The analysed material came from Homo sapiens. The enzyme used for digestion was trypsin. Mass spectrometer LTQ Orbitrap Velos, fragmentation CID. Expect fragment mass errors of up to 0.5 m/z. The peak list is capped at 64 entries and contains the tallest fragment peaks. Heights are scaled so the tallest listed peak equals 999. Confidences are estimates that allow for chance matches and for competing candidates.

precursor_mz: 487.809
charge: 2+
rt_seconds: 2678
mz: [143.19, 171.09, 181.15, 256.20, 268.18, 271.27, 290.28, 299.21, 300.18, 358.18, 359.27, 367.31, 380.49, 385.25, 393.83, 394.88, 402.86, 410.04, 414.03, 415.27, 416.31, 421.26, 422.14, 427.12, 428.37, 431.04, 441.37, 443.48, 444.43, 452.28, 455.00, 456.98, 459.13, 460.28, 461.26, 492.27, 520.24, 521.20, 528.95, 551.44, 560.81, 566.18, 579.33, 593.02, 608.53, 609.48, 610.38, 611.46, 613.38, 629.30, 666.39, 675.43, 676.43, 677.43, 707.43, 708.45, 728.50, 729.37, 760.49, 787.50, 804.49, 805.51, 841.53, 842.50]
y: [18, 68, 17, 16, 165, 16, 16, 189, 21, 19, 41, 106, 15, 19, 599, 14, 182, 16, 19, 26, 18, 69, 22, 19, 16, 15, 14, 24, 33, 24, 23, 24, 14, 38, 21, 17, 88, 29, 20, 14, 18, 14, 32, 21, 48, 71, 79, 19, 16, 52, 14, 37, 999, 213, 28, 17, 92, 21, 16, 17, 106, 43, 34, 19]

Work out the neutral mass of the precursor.
It comes to 973.603 Da, via (m/z − 1.00728) × 2.

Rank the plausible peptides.
AVQPVLVSR[+6.0201], probability 99%

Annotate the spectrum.
y2 = 268.18 | y3 = 367.31 | y5 = 579.33 | y6 = 676.43 | y7 = 804.49 | y7++ = 402.86 | y8++ = 452.28 | b2 = 171.09 | b3 = 299.21 | b7 = 707.43 | y7-H2O++ = 393.83 | y6 iso1 = 677.43 | y7 iso1 = 805.51

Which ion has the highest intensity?
m/z 676.43 is due to y6, that is, the last 6 residues (PVLVSR), charge 1+.

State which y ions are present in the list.
y2, y3, y5, y6, y7 and y8.